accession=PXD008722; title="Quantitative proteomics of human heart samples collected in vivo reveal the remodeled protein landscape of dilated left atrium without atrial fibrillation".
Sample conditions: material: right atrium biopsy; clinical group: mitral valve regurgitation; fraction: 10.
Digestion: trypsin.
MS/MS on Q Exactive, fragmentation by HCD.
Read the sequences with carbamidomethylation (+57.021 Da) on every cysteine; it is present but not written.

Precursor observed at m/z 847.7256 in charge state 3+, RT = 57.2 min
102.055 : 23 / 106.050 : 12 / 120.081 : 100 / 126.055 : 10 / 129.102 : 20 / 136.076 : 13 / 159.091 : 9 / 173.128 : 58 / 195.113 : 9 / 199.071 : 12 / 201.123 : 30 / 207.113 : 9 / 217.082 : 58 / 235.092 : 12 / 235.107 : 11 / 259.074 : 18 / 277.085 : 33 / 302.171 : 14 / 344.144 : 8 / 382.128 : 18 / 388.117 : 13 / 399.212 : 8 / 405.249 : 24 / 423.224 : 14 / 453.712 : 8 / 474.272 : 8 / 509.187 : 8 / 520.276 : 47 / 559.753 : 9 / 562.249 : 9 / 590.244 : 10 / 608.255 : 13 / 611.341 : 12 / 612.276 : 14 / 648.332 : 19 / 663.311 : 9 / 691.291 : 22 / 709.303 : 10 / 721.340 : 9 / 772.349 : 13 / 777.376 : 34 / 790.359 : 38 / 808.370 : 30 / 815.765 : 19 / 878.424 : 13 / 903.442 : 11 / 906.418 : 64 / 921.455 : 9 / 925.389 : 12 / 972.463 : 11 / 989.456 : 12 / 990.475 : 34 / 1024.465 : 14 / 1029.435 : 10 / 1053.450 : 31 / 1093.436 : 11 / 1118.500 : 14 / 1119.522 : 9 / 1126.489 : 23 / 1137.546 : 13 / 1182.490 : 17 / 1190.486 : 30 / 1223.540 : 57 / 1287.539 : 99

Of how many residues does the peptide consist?
22 residues long.

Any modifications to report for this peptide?
Yes, it has oxidation on M20.

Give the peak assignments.
y1 +S = 106.050, y2 +E = 235.092, y3 +M[+15.9949] = 382.128, y9 = 1093.436, y10 +P = 1190.486, y11 +P = 1287.539, b2 +SL = 201.123, b3 +T = 302.171, b6 +YDE = 709.303, b7 +V = 808.370, b8 +I = 921.455, y2-H2O = 217.082, y9-CH4SO = 1029.435, y10-CH4SO = 1126.489, y11-CH4SO = 1223.540, b5-H2O = 562.249, b6-H2O = 691.291, b7-H2O = 790.359, b8-H2O = 903.442, b9-H2O = 990.475, b10-H2O = 1137.546, a2 = 173.128, internal PP = 195.113, internal SF-CO = 207.113, internal SF = 235.107, internal EM[+15.9949]-H2O = 259.074, internal EM[+15.9949] = 277.085, internal DEV = 344.144, internal PPPL = 405.249, internal PPLD = 423.224, internal TYDE = 509.187, internal PPPLD = 520.276, internal PPPLDQ = 648.332, imm(E) = 102.055, imm(F) = 120.081, imm(Y) = 136.076

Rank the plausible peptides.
{"SLTYDEVISFVPPPLDQEEM[+15.9949]ES": 0.99}

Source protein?
Mitogen-activated protein kinase 14 (MAPK14, Q16539), residues 339 to 360.

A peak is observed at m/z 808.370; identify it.
m/z 808.370, ion b7, the first 7 residues (SLTYDEV), charge 1+.

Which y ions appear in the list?
y1, y2, y3, y9, y10 and y11.